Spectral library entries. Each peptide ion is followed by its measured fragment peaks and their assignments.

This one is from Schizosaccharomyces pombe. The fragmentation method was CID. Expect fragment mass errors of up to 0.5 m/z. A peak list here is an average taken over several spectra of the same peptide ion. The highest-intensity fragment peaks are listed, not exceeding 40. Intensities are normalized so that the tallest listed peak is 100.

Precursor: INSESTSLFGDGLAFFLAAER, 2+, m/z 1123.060
375.30	10	y3
446.30	18	y4
559.30	19	y5
706.40	49	y6
707.50	11	?
796.50	9	?
853.40	64	y7
854.50	17	y7 isotope
924.50	64	y8
925.50	24	y8 isotope
943.30	10	?
961.60	11	b9-H2O
962.40	13	b9-NH3
1037.60	11	y9
1094.60	52	y10
1095.60	21	y10 isotope
1105.50	31	?
1209.40	21	?
1266.70	100	y12
1267.70	48	y12 isotope
1304.60	10	b13-NH3
1321.50	12	b13
1374.60	13	b14-H2O
1375.60	12	?
1392.70	11	b14
1413.70	93	y13
1414.70	41	y13 isotope
1521.70	11	b15-H2O
1522.70	10	?
1526.80	15	y14
1527.80	13	y14 isotope
1539.90	15	?
1613.80	19	y15
1614.90	12	y15 isotope
1782.90	10	b17-NH3
1799.80	10	b17
1800.50	10	?
1801.70	10	?
1853.20	10	?
1871.20	12	?
Conf.: 0.99

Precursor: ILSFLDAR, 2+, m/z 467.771
199.20	12	a2
227.20	21	b2
246.30	5	y2
265.00	2	?
281.10	2	?
295.30	2	?
309.10	2	?
314.20	3	b3
345.70	5	?
349.10	1	?
361.20	5	y3
373.20	2	?
424.30	2	?
431.30	4	?
432.20	2	?
436.00	2	?
439.20	1	?
443.30	2	b4-H2O
445.10	1	?
449.20	14	?
450.20	9	?
451.90	5	?
452.70	6	?
455.40	2	?
458.90	100	precursor-H2O++
460.00	7	?
461.20	3	?
474.40	2	?
557.80	2	?
565.80	2	?
574.30	2	b5
581.40	3	?
621.40	6	y5
644.40	2	?
671.50	3	b6-H2O
689.50	3	b6
690.30	3	?
708.40	96	y6
709.30	10	y6 isotope
821.40	2	y7
Conf.: 0.99